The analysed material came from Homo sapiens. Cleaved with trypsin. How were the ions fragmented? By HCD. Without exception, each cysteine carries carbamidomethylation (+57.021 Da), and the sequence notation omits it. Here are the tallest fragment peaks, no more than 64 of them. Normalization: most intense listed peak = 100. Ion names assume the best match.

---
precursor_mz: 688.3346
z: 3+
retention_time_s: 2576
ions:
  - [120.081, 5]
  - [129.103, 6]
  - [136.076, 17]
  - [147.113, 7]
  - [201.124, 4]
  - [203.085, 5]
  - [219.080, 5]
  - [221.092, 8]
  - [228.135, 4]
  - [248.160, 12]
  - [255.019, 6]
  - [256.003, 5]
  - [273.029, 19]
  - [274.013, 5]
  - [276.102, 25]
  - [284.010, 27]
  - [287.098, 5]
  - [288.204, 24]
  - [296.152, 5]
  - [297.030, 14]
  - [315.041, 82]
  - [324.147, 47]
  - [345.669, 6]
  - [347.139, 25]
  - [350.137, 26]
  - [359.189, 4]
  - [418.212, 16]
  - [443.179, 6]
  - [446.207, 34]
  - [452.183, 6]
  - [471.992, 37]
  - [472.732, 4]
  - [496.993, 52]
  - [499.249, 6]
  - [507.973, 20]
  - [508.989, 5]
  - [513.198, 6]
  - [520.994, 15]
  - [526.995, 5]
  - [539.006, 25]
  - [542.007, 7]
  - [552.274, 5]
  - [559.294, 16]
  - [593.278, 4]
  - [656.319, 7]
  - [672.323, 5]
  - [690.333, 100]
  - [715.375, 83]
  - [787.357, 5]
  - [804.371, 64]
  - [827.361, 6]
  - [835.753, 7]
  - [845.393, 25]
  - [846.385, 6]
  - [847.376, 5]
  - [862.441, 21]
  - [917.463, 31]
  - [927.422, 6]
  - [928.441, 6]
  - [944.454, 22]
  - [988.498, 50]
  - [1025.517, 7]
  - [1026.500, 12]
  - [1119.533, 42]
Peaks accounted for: {"y1": 147.113, "y2": 248.160, "y5": 593.278, "y6": 690.333, "y6++": 345.669, "y7": 804.371, "y8": 917.463, "y9": 988.498, "y10": 1119.533, "b3": 276.102, "b4": 347.139, "b5": 446.207, "b6": 559.294, "b10": 944.454, "y1-H2O": 129.103, "y3-H2O": 359.189, "y6-H2O": 672.323, "b10-NH3": 927.422, "a5": 418.212, "int. MA": 203.085, "int. AM[+15.9949]": 219.080, "int. IN": 228.135, "int. DGN": 287.098, "int. PSEE": 443.179}
Candidate: GAM[+15.9949]AVIDGNVMAINPSEETK
Chance of being right: 99%
Mods: oxidation on M3 | Theoretical neutral mass: 2061.9711 Da | Intensity explained: 42% | Protein match: Clustered mitochondria protein homolog (CLUH, O75153) | Location: 396-415 | Taxon: Homo sapiens | Observed mass: 2061.982 Da | Order not fixed by the main ion series: G1-M3, D7-V10, S16-E18